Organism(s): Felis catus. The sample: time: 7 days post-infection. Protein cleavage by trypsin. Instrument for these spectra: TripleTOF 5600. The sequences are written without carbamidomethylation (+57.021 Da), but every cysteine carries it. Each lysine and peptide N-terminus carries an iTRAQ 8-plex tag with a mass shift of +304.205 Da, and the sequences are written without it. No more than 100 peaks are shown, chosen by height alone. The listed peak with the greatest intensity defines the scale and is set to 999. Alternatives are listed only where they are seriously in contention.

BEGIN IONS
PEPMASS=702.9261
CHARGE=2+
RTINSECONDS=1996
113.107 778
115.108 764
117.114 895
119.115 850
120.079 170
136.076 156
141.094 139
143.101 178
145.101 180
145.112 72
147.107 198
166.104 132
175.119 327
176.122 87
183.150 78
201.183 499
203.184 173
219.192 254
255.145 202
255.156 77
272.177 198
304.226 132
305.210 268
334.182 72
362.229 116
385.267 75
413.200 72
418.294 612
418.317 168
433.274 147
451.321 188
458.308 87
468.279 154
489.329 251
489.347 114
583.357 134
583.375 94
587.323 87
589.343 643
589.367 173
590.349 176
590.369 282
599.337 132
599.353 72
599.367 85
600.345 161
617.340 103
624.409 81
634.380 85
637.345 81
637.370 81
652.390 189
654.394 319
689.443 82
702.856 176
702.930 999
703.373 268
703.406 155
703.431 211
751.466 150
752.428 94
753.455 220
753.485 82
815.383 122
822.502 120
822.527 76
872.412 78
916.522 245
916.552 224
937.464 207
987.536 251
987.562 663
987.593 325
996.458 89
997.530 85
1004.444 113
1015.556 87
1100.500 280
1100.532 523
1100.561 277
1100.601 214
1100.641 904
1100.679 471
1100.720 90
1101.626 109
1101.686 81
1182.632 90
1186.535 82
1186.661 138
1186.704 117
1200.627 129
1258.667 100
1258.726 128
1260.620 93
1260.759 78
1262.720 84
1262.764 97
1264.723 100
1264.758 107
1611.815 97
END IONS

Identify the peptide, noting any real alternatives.
LAYVAPTIPR (confident)

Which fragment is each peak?
113.107 tag reporter | 115.108 tag reporter | 117.114 tag reporter | 119.115 tag reporter | 136.076 imm. Y | 175.119 y(1) | 176.122 y(1) M+1 | 255.145 y(2)-NH3 | 272.177 y(2) | 305.210 tag ion | 418.294 b(1) | 489.329 b(2) | 583.357 y(5) | 624.409 a(3) | 634.380 b(3)-H2O | 637.370 y(6)-NH3 | 652.390 b(3) | 654.394 y(6) | 702.930 p++ | 703.431 p++ M+1 | 751.466 b(4) | 753.455 y(7) | 822.502 b(5) | 916.522 y(8) | 987.562 y(9)

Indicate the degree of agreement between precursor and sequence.
Expected m/z 702.9294; deviation -4.8 ppm.

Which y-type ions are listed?
y1, y2, y5, y6, y7, y8 and y9.

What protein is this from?
Protein phosphatase 1 regulatory subunit (PPP1R12A, A0ABI7X3W1), residues 493 to 502.